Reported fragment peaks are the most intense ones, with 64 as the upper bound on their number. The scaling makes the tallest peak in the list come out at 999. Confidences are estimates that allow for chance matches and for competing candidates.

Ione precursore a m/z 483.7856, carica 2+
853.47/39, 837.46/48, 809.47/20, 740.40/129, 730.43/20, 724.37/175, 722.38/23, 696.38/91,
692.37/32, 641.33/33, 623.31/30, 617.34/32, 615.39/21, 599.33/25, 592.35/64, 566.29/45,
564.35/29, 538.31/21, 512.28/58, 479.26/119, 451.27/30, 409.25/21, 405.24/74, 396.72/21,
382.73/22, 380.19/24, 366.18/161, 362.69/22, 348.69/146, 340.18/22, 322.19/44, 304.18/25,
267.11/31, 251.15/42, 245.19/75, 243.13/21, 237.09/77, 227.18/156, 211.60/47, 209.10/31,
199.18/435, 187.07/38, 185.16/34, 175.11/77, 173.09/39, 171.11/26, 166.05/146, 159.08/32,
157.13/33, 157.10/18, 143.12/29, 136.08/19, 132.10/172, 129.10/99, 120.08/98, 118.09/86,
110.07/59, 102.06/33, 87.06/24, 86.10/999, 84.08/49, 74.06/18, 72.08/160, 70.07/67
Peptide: ILVEHISGV - firm
Calculated mass: 965.5546 Da
Error: +2.1 ppm
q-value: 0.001
Species: Homo sapiens
Measured neutral mass: 965.557 Da
Order not shown by the fragments: I6-S7
Peaks accounted for:
mz,ion
72.08,V immonium
86.10,L/I immonium
102.06,E immonium
110.07,H immonium
118.09,y1
157.10,y2-H2O
175.11,y2
199.18,a2
227.18,b2
251.15,int. HI
267.11,int. EH
366.18,int. VEH
380.19,int. EHI
479.26,int. LVEH
512.28,y5
564.35,a5
592.35,b5
623.31,y6-H2O
641.33,y6
722.38,y7-H2O
740.40,y7
853.47,y8

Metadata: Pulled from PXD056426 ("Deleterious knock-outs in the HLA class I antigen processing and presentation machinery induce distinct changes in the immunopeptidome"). Species sampled: Homo sapiens. Conditions of this sample: strain: HAP1; material: cultured cells; extract: HLA class I immunopeptides (W6/32 immunoprecipitation). Peptides analyzed as is, no protease digest. Measured on Q Exactive HF (HCD).